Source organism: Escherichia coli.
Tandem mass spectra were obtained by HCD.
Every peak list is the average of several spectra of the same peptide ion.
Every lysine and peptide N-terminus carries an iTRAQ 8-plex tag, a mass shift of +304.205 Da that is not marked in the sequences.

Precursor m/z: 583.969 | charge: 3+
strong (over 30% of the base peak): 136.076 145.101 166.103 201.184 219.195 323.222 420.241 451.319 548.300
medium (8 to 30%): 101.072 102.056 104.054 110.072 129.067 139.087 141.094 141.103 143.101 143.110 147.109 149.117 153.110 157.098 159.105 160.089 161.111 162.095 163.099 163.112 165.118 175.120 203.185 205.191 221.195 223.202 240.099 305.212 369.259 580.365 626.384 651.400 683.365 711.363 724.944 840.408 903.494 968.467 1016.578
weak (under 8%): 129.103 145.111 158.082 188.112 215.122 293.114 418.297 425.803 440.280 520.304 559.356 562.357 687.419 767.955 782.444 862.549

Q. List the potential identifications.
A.
#1 DQYEQMAEK | 99%

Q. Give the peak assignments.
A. 451.32 (y1), 580.37 (y2), 651.40 (y3), 782.44 (y4), 420.24 (b1), 548.30 (b2), 711.36 (b3), 840.41 (b4), 968.47 (b5), 562.36 (y2-18), 520.30 (a2), 683.37 (a3), 101.07 (Q immonium), 102.06 (E immonium), 104.05 (M immonium), 136.08 (Y immonium), 305.21 (intact tag)